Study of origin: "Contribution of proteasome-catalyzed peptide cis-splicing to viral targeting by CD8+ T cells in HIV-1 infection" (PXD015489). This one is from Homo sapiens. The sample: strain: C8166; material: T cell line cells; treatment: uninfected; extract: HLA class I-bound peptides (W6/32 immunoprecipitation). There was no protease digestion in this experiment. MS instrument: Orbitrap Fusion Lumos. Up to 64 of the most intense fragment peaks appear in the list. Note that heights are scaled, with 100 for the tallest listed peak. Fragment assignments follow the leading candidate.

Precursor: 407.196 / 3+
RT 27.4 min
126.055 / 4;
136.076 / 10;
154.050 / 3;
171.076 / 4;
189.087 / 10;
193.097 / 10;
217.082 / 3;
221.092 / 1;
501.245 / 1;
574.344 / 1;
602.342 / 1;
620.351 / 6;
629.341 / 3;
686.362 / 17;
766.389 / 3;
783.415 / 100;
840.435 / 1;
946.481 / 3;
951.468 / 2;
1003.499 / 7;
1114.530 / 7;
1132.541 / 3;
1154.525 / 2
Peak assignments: 501.245 (y3), 629.341 (y4), 686.362 (y5), 783.415 (y6), 946.481 (y7), 1003.499 (y8), 1132.541 (y9), 217.082 (b2), 766.389 (y6-NH3), 1114.530 (y9-H2O), 189.087 (a2), 193.097 (internal GY-CO), 221.092 (internal GY), 602.342 (internal PGKRY), 136.076 (immonium Y)
Top candidate: SEGYPGKRYY
How sure: 0.99
Modified residues: none
Theoretical neutral mass: 1218.5669 Da
Matched intensity: 89%
From protein: Serine hydroxymethyltransferase, mitochondrial (SHMT2, P34897)
Location: 97-106
Taxon: Homo sapiens